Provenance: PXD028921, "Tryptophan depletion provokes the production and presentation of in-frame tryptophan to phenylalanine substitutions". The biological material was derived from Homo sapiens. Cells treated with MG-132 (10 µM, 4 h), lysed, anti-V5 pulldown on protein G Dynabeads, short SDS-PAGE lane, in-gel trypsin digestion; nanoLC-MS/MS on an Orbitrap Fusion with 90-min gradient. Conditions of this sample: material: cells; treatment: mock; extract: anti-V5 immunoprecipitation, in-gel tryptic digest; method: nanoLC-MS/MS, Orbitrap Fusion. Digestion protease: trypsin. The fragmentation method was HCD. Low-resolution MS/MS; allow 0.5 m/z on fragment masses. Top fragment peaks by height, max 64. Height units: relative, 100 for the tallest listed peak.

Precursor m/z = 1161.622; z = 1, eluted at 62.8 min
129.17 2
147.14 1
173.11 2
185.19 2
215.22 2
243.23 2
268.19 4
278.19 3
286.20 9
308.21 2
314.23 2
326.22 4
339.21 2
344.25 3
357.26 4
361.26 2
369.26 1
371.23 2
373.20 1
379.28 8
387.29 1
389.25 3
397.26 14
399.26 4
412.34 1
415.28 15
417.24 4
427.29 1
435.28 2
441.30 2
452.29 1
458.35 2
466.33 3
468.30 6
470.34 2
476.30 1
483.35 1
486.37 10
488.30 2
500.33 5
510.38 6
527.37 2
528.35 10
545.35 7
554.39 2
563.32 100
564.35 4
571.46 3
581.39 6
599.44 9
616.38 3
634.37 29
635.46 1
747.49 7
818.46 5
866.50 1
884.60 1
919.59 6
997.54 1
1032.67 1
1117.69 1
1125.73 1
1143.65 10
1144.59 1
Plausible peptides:
- EITALAPSTMK, probability 0.99
PTMs: none
Theoretical neutral mass: 1160.6111 Da
Measured neutral mass: 1160.615 Da
Fragment matches: 215.22 [a2], 397.26 [b4-H2O], 415.28 [b4], 510.38 [b5-H2O], 528.35 [b5], 563.32 [y5], 564.35 [y5 isotope], 581.39 [b6-H2O], 599.44 [b6], 634.37 [y6], 635.46 [y6 isotope], 747.49 [y7], 818.46 [y8], 919.59 [y9], 1143.65 [precursor-H2O]